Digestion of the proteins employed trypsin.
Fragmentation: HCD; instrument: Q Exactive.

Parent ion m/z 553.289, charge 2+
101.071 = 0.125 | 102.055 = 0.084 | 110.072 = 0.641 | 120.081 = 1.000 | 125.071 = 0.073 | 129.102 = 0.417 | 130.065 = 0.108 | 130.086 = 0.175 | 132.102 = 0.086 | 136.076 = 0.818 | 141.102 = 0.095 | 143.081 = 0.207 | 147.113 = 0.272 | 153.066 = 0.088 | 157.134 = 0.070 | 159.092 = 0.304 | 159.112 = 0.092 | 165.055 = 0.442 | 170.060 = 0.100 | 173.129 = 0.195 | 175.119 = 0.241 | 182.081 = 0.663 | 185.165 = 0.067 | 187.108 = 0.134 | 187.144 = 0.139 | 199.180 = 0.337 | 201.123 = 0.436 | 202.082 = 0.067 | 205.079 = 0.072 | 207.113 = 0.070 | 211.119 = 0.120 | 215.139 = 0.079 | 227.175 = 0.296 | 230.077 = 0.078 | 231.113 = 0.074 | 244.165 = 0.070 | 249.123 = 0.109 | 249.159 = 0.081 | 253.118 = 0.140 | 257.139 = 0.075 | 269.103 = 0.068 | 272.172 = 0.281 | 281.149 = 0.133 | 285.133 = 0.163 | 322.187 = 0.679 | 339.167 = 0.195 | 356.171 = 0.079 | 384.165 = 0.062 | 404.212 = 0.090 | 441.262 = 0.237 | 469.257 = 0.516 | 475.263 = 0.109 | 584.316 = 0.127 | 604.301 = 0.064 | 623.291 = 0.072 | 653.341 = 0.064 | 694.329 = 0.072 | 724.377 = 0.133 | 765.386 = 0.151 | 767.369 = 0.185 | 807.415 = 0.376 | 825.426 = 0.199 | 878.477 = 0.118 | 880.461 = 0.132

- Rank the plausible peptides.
  LAHFPSATVY (high, 99%)

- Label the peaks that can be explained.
  182.08 is y1; 281.15 is y2; 322.19 is b3; 469.26 is b4; 653.34 is b6; 724.38 is b7; 825.43 is b8; 807.42 is b8-H2O; 404.21 is b8-H2O++; 157.13 is a2; 441.26 is a4; 173.13 is int TV-CO; 201.12 is int TV; 257.14 is int HF-CO; 285.13 is int HF; 356.17 is int AHF; 110.07 is imm H; 120.08 is imm F; 136.08 is imm Y

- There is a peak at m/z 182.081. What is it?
  The signal at m/z 182.081 is annotated y1: the last residue (Y), charge 1+.

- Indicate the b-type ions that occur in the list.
  b3, b4, b6, b7 and b8.

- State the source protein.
  U3 small nucleolar RNA-associated protein 18 homolog (wcd, Q9V7P1), residues 452 to 461.